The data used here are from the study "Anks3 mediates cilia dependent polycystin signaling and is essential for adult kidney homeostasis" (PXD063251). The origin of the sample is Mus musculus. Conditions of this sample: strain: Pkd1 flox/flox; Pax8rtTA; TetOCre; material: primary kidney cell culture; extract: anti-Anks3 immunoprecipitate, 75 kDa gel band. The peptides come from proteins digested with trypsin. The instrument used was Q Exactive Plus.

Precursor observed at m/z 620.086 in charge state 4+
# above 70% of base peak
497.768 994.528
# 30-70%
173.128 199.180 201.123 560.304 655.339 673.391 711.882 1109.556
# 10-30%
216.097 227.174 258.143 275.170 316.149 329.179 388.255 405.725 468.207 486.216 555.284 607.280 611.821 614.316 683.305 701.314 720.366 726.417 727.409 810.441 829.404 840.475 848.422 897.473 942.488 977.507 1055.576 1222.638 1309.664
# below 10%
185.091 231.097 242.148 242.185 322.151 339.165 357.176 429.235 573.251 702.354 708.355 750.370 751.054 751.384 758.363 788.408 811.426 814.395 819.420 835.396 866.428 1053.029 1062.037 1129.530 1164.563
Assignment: ILKPGTTESGALSLDPSHIGDLQK
Certainty: 99%
Modified residues: none
Monoisotopic mass: 2476.3173 Da
Explained intensity: 80%
Backbone bonds with an ion: 14 of 23
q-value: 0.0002
Species: Mus musculus
Cleavage: one end was not made by the enzyme
Residues whose order the peaks leave open: P4-E8, S9-A11, G20-D21, Q23-K24
What each peak is: 173.128 int(LS-CO); 185.091 int(PS); 199.180 a2; 201.123 int(LS); 216.097 int(SGA); 227.174 b2; 231.097 int(TE); 242.148 int(LQ); 242.185 int(LK); 258.143 y2-NH3; 275.170 y2; 316.149 int(SLD); 322.151 int(PSH); 329.179 int(SGAL); 357.176 int(DLQ); 388.255 y3; 405.725 y7²⁺; 429.235 int(LSLD); 486.216 int(PGTTE); 497.768 y9²⁺; 555.284 y10²⁺; 560.304 y5; 573.251 int(PGTTES); 607.280 int(PSHIGD); 611.821 y11²⁺; 655.339 y12²⁺; 673.391 y6; 708.355 y21³⁺; 711.882 y13²⁺; 751.054 y22³⁺; 751.384 y22³⁺+i; 810.441 y7; 819.420 y16²⁺; 840.475 b8; 897.473 y8; 977.507 y9-NH3; 994.528 y9; 1053.029 y21-H2O²⁺; 1055.576 b11; 1062.037 y21²⁺; 1109.556 y10; 1222.638 y11; 1309.664 y12